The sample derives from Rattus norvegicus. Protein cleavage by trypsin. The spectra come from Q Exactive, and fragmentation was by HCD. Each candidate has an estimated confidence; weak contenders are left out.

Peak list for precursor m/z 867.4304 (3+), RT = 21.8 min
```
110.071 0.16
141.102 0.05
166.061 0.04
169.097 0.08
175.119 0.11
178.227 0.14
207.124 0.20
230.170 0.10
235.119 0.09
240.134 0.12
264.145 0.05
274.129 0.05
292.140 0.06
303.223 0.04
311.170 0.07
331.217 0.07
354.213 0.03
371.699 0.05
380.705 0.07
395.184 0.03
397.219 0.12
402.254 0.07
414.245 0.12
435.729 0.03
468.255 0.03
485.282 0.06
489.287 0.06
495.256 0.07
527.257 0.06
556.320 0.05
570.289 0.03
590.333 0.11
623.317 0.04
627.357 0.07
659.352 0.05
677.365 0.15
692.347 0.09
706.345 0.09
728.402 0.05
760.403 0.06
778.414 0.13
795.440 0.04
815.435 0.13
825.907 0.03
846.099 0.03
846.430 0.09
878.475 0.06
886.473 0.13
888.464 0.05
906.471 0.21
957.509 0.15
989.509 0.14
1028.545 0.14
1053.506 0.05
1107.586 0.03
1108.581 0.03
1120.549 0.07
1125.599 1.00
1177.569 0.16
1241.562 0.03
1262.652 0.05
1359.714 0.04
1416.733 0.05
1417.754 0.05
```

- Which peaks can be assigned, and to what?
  {"y13": 1125.60, "b7": 906.47, "int(PH-CO)": 207.12, "immonium H": 110.07, "b10-CH4SO": 1177.57, "y11": 957.51, "b5": 677.37, "b8-CH4SO": 989.51, "y12": 1028.55, "b6": 778.41, "y9": 815.44, "y10": 886.47, "y4-NH3": 397.22, "int(PAA)": 240.13, "y4": 414.25, "b4": 590.33, "y1": 175.12, "intact tag": 230.17, "precursor-CH4SO 3+ 13C": 846.43, "int(PH)": 235.12, "int(PA)": 169.10, "b1": 331.22, "y7": 627.36, "b9-CH4SO": 1120.55, "int(PAAA)": 311.17, "b2": 402.25, "a7": 878.48, "b6-H2O": 760.40, "y5": 485.28, "int(GPH)": 292.14, "b3": 489.29, "b7-H2O": 888.46, "y16": 1416.73, "y8": 728.40, "b8": 1053.51, "y14": 1262.65, "int(PA-CO)": 141.10, "b5-H2O": 659.35, "y6": 556.32, "a1": 303.22, "y15": 1359.71, "y14-NH3 2+": 623.32, "y13-NH3": 1108.58, "precursor-CH4SO 3+": 846.10, "y13-H2O": 1107.59, "b10": 1241.56, "y5-NH3": 468.26}

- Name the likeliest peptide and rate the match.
  [TMT6plex]-TASTSTQM[Oxidation]MGPHPAAASTAAAPAAR
How sure: 0.99

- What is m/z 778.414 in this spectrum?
  The ion b6 accounts for m/z 778.414: the first 6 residues (TASTST), charge 1+.

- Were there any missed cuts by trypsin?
  No missed sites.